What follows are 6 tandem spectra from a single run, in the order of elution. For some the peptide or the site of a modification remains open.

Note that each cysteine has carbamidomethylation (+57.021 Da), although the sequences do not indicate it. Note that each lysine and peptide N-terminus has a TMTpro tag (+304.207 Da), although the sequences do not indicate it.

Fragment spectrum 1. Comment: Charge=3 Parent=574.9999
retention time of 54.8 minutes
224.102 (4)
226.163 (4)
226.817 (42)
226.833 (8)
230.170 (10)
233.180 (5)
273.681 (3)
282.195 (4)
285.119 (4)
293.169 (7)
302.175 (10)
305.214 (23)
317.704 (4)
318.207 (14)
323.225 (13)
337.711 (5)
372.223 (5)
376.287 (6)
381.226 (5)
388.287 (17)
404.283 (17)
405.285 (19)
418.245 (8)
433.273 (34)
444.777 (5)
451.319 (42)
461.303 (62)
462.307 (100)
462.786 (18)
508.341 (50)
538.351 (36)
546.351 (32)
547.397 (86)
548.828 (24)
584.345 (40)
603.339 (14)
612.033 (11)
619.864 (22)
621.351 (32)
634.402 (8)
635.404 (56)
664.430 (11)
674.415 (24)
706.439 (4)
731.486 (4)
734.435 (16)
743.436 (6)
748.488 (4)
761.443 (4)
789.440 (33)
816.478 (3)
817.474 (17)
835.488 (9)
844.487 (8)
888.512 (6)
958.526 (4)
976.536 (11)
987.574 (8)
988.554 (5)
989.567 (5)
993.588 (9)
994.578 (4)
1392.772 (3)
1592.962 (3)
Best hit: QTSLTVN[-17.0265]GPSK
Assignment confidence: 75%
Ions assigned: {"y1": 451.32, "y1(2+)": 226.16, "y2": 538.35, "y3": 635.40, "y3(2+)": 318.21, "y5": 789.44, "y6": 888.51, "y7": 989.57, "b1": 433.27, "b3": 621.35, "b4": 734.44, "b5": 835.49, "y4-H2O": 674.42, "y4-H2O(2+)": 337.71, "b3-H2O": 603.34, "b5-H2O": 817.47, "a4": 706.44, "whole tag": 305.21}

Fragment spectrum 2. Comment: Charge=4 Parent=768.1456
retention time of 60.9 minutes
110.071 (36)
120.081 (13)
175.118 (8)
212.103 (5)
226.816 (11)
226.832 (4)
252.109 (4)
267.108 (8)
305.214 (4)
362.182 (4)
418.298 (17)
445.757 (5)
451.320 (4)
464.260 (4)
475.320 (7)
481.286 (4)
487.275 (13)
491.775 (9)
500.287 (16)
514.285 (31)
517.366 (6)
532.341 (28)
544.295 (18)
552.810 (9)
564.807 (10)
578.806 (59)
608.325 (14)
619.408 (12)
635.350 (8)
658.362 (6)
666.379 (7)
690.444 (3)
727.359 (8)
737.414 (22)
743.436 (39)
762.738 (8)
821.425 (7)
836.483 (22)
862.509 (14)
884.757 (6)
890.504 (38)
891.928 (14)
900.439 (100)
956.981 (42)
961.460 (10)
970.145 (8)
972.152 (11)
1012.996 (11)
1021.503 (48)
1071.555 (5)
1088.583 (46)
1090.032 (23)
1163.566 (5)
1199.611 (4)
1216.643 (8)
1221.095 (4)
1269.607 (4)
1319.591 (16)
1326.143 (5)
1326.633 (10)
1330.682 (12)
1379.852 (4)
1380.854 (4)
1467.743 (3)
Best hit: LGGPNFHEIPINRPTCPYHNFQR selected as M+1
Assignment confidence: 99%
Modifications: only the fixed ones
Explained intensity: 63%
Ions assigned: {"y1": 175.12, "y7": 961.46, "y10": 1319.59, "y14(2+)": 900.44, "y15(2+)": 956.98, "y16(2+)": 1021.50, "y17(2+)": 1090.03, "y18(2+)": 1163.57, "y22(2+)": 1326.14, "b1": 418.30, "b2": 475.32, "b3": 532.34, "b5": 743.44, "b6": 890.50, "b7(2+)": 514.29, "b8(2+)": 578.81, "b9(2+)": 635.35, "y14-NH3(2+)": 891.93, "y16-NH3(2+)": 1013.00, "a6": 862.51, "internal PN": 212.10, "internal HN": 252.11, "internal HE": 267.11, "internal PINR": 481.29, "imm. H": 110.07, "imm. F": 120.08, "whole tag": 305.21}

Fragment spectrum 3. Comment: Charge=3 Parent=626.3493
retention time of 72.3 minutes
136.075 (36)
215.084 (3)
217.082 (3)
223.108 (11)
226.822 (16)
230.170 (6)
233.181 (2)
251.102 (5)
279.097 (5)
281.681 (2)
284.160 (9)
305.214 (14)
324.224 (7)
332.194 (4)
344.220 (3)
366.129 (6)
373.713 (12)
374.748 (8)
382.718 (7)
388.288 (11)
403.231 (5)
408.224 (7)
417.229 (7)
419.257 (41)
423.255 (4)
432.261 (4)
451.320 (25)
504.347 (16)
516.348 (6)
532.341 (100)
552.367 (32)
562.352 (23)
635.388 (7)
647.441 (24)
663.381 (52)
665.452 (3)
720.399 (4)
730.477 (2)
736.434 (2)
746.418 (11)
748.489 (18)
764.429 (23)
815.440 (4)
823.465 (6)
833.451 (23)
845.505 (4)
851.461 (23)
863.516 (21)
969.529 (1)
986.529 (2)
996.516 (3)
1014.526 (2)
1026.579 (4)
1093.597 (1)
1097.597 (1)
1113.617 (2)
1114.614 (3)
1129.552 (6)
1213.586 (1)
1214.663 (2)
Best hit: none found

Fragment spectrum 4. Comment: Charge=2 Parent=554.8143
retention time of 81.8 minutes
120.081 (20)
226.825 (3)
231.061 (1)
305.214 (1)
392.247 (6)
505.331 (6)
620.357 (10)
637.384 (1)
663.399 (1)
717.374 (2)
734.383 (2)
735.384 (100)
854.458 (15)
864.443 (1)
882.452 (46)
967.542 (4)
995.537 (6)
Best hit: no peptide assigned

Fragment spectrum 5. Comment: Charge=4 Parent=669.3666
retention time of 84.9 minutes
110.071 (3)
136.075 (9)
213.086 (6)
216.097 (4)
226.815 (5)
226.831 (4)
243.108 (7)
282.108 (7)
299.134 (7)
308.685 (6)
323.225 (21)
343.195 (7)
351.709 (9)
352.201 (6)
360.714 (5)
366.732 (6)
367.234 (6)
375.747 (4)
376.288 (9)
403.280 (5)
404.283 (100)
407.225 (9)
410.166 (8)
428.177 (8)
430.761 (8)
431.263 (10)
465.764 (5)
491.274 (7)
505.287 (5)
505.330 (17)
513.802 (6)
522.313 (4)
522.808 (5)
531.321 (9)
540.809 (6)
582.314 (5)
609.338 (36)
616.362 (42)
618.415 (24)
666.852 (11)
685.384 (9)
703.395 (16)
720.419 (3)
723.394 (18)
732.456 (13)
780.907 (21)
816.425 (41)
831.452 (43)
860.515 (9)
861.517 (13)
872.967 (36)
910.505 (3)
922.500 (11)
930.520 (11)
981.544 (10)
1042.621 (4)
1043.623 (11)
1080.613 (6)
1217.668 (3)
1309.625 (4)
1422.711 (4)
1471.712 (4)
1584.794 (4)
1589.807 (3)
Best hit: unassigned

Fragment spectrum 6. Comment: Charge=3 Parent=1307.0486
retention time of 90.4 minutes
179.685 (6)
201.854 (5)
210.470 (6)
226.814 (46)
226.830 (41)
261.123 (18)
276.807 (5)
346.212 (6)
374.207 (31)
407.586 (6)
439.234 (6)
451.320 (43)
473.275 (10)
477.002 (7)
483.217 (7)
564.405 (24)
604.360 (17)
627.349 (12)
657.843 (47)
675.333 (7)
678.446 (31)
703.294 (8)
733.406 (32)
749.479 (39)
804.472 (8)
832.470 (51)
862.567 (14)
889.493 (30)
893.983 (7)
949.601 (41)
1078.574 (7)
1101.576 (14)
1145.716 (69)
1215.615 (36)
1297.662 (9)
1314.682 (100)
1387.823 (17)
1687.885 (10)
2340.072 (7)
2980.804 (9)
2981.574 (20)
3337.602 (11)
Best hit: GIEEVGPN[+0.9840]NVPYIVATITSNSAGGQPVSLANLK
Assignment confidence: 95%
Modifications: deamidation on N8
Mass error: +0.1 ppm
Explained intensity: 70%
Ions assigned: {"y1": 451.32, "y2": 564.41, "y3": 678.45, "y4": 749.48, "y5": 862.57, "y6": 949.60, "y8": 1145.72, "y11": 1387.82, "b3": 604.36, "b4": 733.41, "b5": 832.47, "b6": 889.49, "b8": 1101.58, "b9": 1215.62, "b10": 1314.68, "b13": 1687.89, "b10-NH3": 1297.66, "a5": 804.47, "internal PY": 261.12, "internal PYI": 374.21, "internal VPYI": 473.28}

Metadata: Proteins were subjected to digestion with trypsin. Instrument of acquisition: Orbitrap Fusion Lumos.